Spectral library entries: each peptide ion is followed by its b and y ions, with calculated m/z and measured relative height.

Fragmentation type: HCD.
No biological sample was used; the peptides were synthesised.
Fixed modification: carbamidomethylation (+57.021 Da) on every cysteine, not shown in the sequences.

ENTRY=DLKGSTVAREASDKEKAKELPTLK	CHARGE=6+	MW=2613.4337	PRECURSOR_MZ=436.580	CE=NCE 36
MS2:
- (147.113 100.0) "y(1)"
- (229.118 11.8) "b(2)"
- (229.652 56.2) "y(4) 2+"
- (260.197 48.3) "y(2)"
- (286.194 2.5) "y(5) 2+"
- (361.245 34.7) "y(3)"
- (386.236 3.6) "y(10) 3+"
- (414.235 15.9) "b(4)"
- (414.763 3.7) "y(7) 2+"
- (428.934 5.4) "y(11) 3+"
- (444.225 6.6) "b(13) 3+"
- (450.282 2.4) "y(8) 2+"
- (458.297 87.2) "y(4)"
- (496.287 5.4) "y(13) 3+"
- (501.267 15.2) "b(5)"
- (519.966 7.8) "y(14) 3+"
- (529.285 5.4) "b(10) 2+"
- (562.981 3.1) "y(15) 3+"
- (571.381 11.1) "y(5)"
- (578.850 7.8) "y(10) 2+"
- (602.314 13.9) "b(6)"
- (608.320 8.1) "b(12) 2+"
- (638.693 17.9) "y(17) 3+"
- (642.898 5.3) "y(11) 2+"
- (671.716 6.6) "y(18) 3+"
- (700.411 10.6) "y(12) 2+"
- (700.424 10.6) "y(6)"
- (705.399 5.6) "y(19) 3+"

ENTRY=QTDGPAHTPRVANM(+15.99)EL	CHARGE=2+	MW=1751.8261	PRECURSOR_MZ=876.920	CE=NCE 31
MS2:
- (230.114 12.1) "b(2)"
- (402.162 5.9) "b(4)"
- (408.180 6.4) "y(3)"
- (522.223 7.3) "y(4)"
- (570.252 6.8) "b(6)"
- (592.298 9.8) "y(10) 2+"
- (704.854 100.0) "y(13) 2+"
- (707.311 26.0) "b(7)"
- (762.367 23.9) "y(14) 2+"
- (808.358 9.5) "b(8)"
- (811.373 20.2) "b(15) 2+"
- (812.891 8.8) "y(15) 2+"
- (945.482 95.6) "y(8)"
- (1046.530 59.4) "y(9)"
- (1183.589 30.9) "y(10)"
- (1345.661 9.3) "b(13)"
- (1408.700 8.0) "y(13)"

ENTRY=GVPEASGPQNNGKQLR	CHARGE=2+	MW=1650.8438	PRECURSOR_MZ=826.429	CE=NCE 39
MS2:
- (175.119 48.2) "y(1)"
- (416.262 30.6) "y(3)"
- (527.791 32.3) "y(9) 2+"
- (599.818 21.9) "y(11) 2+"
- (601.378 32.4) "y(5)"
- (715.421 34.3) "y(6)"
- (748.384 23.9) "y(14) 2+"
- (829.464 36.7) "y(7)"
- (1054.575 76.9) "y(9)"
- (1111.597 100.0) "y(10)"
- (1198.629 94.0) "y(11)"
- (1269.666 46.2) "y(12)"
- (1398.708 24.5) "y(13)"
- (1495.761 27.2) "y(14)"

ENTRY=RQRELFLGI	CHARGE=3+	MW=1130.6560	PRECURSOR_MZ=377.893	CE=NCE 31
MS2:
- (132.102 47.4) "y(1)"
- (189.123 26.7) "y(2)"
- (221.138 9.4) "b(3) 2+"
- (285.167 4.0) "b(2)"
- (285.659 48.5) "b(4) 2+"
- (342.201 46.2) "b(5) 2+"
- (415.735 100.0) "b(6) 2+"
- (441.268 3.3) "b(3)"
- (449.276 1.4) "y(4)"
- (472.277 35.3) "b(7) 2+"
- (500.788 71.0) "b(8) 2+"
- (570.311 1.8) "b(4)"
- (683.395 7.7) "b(5)"
- (830.463 11.3) "b(6)"

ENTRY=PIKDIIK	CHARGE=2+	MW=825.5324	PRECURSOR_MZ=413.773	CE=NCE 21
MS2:
- (147.113 35.1) "y(1)"
- (211.144 30.4) "b(2)"
- (260.197 5.2) "y(2)"
- (284.179 0.8) "b(5) 2+"
- (308.705 0.9) "y(5) 2+"
- (339.239 3.9) "b(3)"
- (340.721 3.1) "b(6) 2+"
- (365.247 3.5) "y(6) 2+"
- (373.281 17.2) "y(3)"
- (454.266 16.1) "b(4)"
- (488.308 10.9) "y(4)"
- (567.350 15.0) "b(5)"
- (616.403 100.0) "y(5)"
- (680.434 38.7) "b(6)"
- (729.487 34.5) "y(6)"

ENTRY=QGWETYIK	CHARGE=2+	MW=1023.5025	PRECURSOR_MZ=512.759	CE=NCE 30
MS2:
- (147.113 94.2) "y(1)"
- (186.087 14.3) "b(2)"
- (260.197 56.1) "y(2)"
- (372.167 2.3) "b(3)"
- (420.219 9.7) "y(6) 2+"
- (423.260 37.3) "y(3)"
- (524.308 100.0) "y(4)"
- (653.350 87.1) "y(5)"
- (765.320 2.0) "b(6)"
- (839.430 42.6) "y(6)"
- (878.404 2.9) "b(7)"
- (896.451 32.9) "y(7)"

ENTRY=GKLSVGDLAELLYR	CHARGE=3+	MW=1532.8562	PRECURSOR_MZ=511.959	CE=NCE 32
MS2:
- (175.119 23.0) "y(1)"
- (186.124 11.4) "b(2)"
- (226.137 4.6) "y(3) 2+"
- (282.679 4.4) "y(4) 2+"
- (299.208 5.8) "b(3)"
- (329.182 2.9) "b(7) 2+"
- (338.182 55.9) "y(2)"
- (382.719 0.7) "y(6) 2+"
- (385.724 1.5) "b(8) 2+"
- (386.240 4.7) "b(4)"
- (421.243 0.7) "b(9) 2+"
- (451.266 87.0) "y(3)"
- (485.308 7.6) "b(5)"
- (485.764 0.6) "b(10) 2+"
- (542.330 4.0) "b(6)"
- (564.350 93.1) "y(4)"
- (657.357 54.0) "b(7)"
- (693.393 100.0) "y(5)"
- (764.430 48.0) "y(6)"
- (770.441 24.4) "b(8)"
- (841.478 12.1) "b(9)"
- (877.514 2.5) "y(7)"
- (970.520 13.7) "b(10)"
- (992.541 0.8) "y(8)"
- (1049.563 2.2) "y(9)"
- (1083.604 3.2) "b(11)"

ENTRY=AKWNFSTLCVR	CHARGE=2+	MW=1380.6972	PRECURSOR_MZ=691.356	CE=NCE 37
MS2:
- (175.119 37.4) "y(1)"
- (200.139 40.6) "b(2)"
- (274.187 9.5) "y(2)"
- (386.219 24.9) "b(3)"
- (434.218 14.1) "y(3)"
- (441.729 8.3) "y(7) 2+"
- (547.302 14.8) "y(4)"
- (647.330 2.9) "b(5)"
- (648.350 25.2) "y(5)"
- (655.837 2.5) "y(10) 2+"
- (735.382 75.5) "y(6)"
- (882.450 83.9) "y(7)"
- (996.493 100.0) "y(8)"
- (1182.572 85.6) "y(9)"